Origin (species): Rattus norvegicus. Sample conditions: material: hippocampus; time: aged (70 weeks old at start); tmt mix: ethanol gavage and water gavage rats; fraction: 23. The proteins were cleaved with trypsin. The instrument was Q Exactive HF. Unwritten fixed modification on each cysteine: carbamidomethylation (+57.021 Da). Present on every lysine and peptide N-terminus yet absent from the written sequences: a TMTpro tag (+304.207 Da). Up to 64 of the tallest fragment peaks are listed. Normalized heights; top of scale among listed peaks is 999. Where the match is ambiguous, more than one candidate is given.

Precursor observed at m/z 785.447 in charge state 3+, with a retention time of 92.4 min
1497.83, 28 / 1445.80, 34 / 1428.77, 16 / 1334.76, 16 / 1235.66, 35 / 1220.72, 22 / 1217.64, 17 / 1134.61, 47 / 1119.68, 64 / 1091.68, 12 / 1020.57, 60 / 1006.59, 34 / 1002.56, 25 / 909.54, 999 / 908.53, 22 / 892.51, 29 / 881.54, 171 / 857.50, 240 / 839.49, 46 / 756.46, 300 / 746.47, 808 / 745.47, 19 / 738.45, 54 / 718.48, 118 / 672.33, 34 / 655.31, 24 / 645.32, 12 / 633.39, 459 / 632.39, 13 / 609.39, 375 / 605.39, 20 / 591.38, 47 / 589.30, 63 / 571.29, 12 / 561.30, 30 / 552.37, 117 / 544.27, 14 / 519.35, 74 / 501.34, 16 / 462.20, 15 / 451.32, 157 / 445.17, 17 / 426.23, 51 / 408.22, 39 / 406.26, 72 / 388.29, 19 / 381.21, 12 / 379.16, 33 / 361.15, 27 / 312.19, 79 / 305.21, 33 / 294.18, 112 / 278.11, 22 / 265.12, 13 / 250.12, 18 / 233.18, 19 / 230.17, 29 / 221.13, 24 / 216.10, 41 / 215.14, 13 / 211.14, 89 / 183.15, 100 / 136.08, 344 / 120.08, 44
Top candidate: TINLYPLTNYTFGTK
P(correct): 99%
Close rivals: nothing close
Molecular formula: C98[13C]14H174N20[15N]4O30 | Monoisotopic mass: 2353.3179 Da | Explained intensity: 94% | Bond coverage: 14 of 14 | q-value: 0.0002 | From protein: Cleavage and polyadenylation specificity factor subunit 5 (Nudt21, Q4KM65) | Location: 36-50 | Taxon: Rattus norvegicus | Neutral mass: 2353.319 Da
Assigned peaks: imm. F = 120.08, imm. Y = 136.08, internal PL-28 = 183.15, internal PL = 211.14, internal LT = 215.14, internal TN = 216.10, internal NY-28 = 250.12, internal YT = 265.12, internal NY = 278.11, internal PLT-18 = 294.18, tag ion = 305.21, internal PLT = 312.19, internal TNY-18 = 361.15, internal TNY = 379.16, b_1 = 406.26, internal PLTN = 426.23, y_1 = 451.32, b_2-18 = 501.34, b_2 = 519.35, y_2 = 552.37, internal PLTNY = 589.30, y_3-18 = 591.38, a_3 = 605.39, y_3 = 609.39, b_3 = 633.39, a_4 = 718.48, y_4-18 = 738.45, b_4 = 746.47, y_4 = 756.46, y_5-18 = 839.49, y_5 = 857.50, a_5 = 881.54, b_5-17 = 892.51, b_5 = 909.54, y_6-18 = 1002.56, b_6 = 1006.59, y_6 = 1020.57, a_7 = 1091.68, b_7 = 1119.68, y_7 = 1134.61, y_8-18 = 1217.64, b_8 = 1220.72, y_8 = 1235.66, b_9 = 1334.76, y_10-17 = 1428.77, y_10 = 1445.80, b_10 = 1497.83